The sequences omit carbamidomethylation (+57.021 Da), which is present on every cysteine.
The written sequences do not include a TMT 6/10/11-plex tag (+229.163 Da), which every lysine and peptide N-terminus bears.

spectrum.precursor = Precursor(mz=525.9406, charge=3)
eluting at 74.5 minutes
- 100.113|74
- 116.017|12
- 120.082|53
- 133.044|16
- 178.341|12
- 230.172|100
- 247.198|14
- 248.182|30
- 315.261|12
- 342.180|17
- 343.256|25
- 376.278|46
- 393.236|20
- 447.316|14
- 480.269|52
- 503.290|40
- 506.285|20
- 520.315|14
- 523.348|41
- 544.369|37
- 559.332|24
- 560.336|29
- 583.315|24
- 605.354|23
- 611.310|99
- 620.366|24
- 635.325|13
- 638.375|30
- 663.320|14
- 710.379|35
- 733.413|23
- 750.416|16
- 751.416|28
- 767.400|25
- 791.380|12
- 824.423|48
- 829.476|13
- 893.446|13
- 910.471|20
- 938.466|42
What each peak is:
m/z 376.28: y1
m/z 523.35: y2
m/z 638.38: y3
m/z 343.26: b1
m/z 503.29: b2
m/z 663.32: b3
m/z 791.38: b4
m/z 620.37: y3-H2O
m/z 315.26: a1
m/z 635.33: a3
m/z 120.08: immonium F
m/z 133.04: immonium C(cam)
m/z 230.17: cleaved tag
Top candidate: ICCQFDFK
Probability correct: 0.99
Mods: only the fixed ones
Formula: C65[13C]8H112N14[15N]2O18S2
Theoretical neutral mass: 1574.7991 Da
Mass error: +0.6 ppm
Measured neutral mass: 1574.800 Da
Residues the ladder does not order: none

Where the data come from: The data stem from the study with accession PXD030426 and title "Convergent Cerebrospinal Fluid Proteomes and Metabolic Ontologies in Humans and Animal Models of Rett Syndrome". The study covers Homo sapiens and Rattus norvegicus. Cleaved with trypsin. Instrument and fragmentation method: Orbitrap Fusion Lumos, HCD.